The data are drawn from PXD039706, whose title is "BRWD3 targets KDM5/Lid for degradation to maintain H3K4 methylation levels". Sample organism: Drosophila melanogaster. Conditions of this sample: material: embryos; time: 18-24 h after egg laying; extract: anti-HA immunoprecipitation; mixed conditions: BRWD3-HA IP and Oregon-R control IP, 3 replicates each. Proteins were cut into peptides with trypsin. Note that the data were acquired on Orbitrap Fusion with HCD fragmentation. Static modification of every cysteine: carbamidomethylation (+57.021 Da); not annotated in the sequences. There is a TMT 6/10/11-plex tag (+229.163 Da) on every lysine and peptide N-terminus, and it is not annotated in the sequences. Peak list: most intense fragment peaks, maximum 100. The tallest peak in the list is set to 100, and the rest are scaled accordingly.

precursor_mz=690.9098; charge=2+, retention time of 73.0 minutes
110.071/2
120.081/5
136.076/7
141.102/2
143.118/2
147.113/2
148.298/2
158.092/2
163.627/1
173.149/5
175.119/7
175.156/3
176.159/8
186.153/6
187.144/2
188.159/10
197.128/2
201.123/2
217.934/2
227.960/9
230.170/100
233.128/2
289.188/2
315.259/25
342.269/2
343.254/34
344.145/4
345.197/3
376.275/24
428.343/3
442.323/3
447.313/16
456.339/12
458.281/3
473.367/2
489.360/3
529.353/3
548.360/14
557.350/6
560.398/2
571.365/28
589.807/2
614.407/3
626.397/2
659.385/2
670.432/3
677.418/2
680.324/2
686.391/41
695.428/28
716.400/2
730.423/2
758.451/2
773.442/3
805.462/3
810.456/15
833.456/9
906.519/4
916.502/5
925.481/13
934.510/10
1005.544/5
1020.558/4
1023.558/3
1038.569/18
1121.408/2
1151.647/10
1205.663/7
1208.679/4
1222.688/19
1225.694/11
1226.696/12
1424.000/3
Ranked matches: {"ILDDFTAK": "99%"}
Elemental formula: C58[13C]8H107N11[15N]2O18
Monoisotopic mass: 1379.8066 Da
Error: -1.1 ppm
Explained intensity: 68%
Backbone bonds with an ion: 7 of 7
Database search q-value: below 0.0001
Residues the ladder does not order: none
Peak labels:
120.081 → Imm-F
230.170 → intact tag
315.259 → a1
343.254 → b1
344.145 → int. LDD
376.275 → y1
428.343 → a2
447.313 → y2
456.339 → b2
548.360 → y3
571.365 → b3
677.418 → y4-18
686.391 → b4
695.428 → y4
805.462 → a5
810.456 → y5
833.456 → b5
906.519 → a6
916.502 → b6-18
925.481 → y6
934.510 → b6
1005.544 → b7
1020.558 → y7-18
1038.569 → y7